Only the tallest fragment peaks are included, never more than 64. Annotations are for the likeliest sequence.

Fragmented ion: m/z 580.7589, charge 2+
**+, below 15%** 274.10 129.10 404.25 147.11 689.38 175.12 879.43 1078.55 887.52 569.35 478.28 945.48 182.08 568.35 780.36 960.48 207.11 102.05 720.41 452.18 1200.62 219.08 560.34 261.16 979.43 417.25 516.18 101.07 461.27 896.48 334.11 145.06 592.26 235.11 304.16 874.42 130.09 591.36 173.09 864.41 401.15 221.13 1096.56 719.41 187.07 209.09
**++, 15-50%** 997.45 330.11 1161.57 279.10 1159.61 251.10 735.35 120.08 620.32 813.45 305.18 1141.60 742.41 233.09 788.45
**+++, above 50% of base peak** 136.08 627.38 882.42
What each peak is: {"147.11": "y1", "305.18": "y3", "404.25": "y4", "620.32": "y6", "735.35": "y7", "882.42": "y8", "997.45": "y9", "279.10": "b2", "129.10": "y1-H2O", "130.09": "y1-NH3", "864.41": "y8-H2O", "251.10": "a2", "102.05": "immonium E", "120.08": "immonium F", "136.08": "immonium Y"}
Peptide: YDFDSEVGTK
How sure: 99%
PTMs: none | Monoisotopic mass: 1159.5033 Da | Error: -0.1 ppm | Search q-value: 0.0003 | Observed mass: 1159.503 Da | Order not shown by the fragments: S5-E6, G8-T9

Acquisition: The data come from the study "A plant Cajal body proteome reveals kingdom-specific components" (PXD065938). Species of origin: Nicotiana benthamiana. Sample conditions: material: leaf nuclear fractions and isolated Cajal bodies; extract: fluorescence-activated sorted nuclei and particles, crosslink reversed; method: label-free, Orbitrap Exploris 480, top20 HCD; pooled peak list. Digestion of the proteins employed trypsin. Processing: isotope clusters collapsed and converted to charge 1; other peaks left as measured.